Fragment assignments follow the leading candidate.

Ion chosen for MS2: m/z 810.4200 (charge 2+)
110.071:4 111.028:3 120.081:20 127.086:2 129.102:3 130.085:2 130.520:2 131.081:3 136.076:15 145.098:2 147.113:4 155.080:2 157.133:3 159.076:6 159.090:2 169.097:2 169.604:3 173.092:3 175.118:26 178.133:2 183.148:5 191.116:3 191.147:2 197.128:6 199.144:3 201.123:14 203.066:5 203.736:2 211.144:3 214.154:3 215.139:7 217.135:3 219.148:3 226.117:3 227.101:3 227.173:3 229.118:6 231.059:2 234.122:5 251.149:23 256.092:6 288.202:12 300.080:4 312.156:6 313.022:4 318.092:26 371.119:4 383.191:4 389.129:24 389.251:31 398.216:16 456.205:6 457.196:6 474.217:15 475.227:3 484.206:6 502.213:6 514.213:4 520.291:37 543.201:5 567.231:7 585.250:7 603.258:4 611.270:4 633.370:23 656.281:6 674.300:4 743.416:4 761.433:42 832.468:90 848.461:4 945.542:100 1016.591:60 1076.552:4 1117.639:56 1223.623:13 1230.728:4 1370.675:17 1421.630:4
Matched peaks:
175.118 → y1
288.202 → y2
389.251 → y3
520.291 → y4
633.370 → y5
761.433 → y6
832.468 → y7
1016.591 → y9
1117.639 → y10
1230.728 → y11
159.076 → b2
389.129 → b4
502.213 → b5
603.258 → b6
674.300 → b7
743.416 → y6-H2O
256.092 → b3-H2O
371.119 → b4-H2O
484.206 → b5-H2O
585.250 → b6-H2O
656.281 → b7-H2O
131.081 → a2
474.217 → a5
145.098 → internal TA-CO
155.080 → internal TA-H2O
173.092 → internal TA
197.128 → internal LT-H2O
201.123 → internal DL-CO
203.066 → internal SD
215.139 → internal LT
229.118 → internal DL
231.059 → internal DD
300.080 → internal SDD-H2O
318.092 → internal SDD
Proposed peptide: ASDDLTALAQIMTIR with an M+1 precursor (0.90)
Modifications: none
Molecular formula: C68H119N19O24S
Calculated monoisotopic mass: 1617.8396 Da
Share of listed intensity explained: 62%
Bonds covered: 12 of 14
Protein: Cell division cycle 7-related protein kinase (CDC7, O00311)
Observed mass: 1618.825 Da (M+1 peak)

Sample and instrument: Origin (species): Homo sapiens. The proteins were cleaved with trypsin. Ions fragmented via HCD.